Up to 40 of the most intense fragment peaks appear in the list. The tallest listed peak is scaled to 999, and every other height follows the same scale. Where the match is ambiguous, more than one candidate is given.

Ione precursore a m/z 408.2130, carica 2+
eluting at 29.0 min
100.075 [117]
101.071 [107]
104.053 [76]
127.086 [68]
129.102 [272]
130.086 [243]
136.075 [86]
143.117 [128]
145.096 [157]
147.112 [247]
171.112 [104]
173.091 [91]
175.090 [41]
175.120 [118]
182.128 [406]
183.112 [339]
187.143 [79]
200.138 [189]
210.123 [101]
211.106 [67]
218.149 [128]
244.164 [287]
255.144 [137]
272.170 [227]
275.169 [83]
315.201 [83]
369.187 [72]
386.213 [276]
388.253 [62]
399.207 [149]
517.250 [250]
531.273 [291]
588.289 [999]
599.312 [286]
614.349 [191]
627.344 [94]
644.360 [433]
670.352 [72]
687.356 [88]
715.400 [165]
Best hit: QVAMNPR [0.99]
Elemental formula: C33H58N12O10S
Calculated monoisotopic mass: 814.4120 Da
Error: -0.6 ppm
Share of listed intensity explained: 39%
Cleavages seen: 6 of 6
From protein: DamX-related protein (VC_A0573, Q9KM16)
Organism: Vibrio cholerae
Observed mass: 814.411 Da
Fragment annotation: 101.071 (a1), 104.053 (M immonium), 175.120 (y1), 200.138 (a2), 210.123 (b2-H2O), 211.106 (b2-NH3), 255.144 (y2-NH3), 272.170 (y2), 369.187 (y3-NH3), 386.213 (y3), 399.207 (prec-H2O++), 517.250 (y4), 588.289 (y5), 687.356 (y6)

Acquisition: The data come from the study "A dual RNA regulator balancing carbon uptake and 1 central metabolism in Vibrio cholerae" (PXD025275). Source organism: Vibrio cholerae O1 biovar El Tor str. N16961. Anti-FLAG co-immunoprecipitation from mid-log LB cultures; SP3 cleanup, reduction, alkylation, trypsin digestion; nanoLC on Acclaim PepMap C18 (50 cm) coupled to Q Exactive Plus; Proteome Discoverer SequestHT search. Recorded for this sample: material: cell lysate immunoprecipitate; genotype: wild type with empty vector control; treatment: anti-FLAG pull-down; medium: LB; time: mid-log phase. For digestion, trypsin was used. MS instrument: Q Exactive Plus | fragmentation: HCD.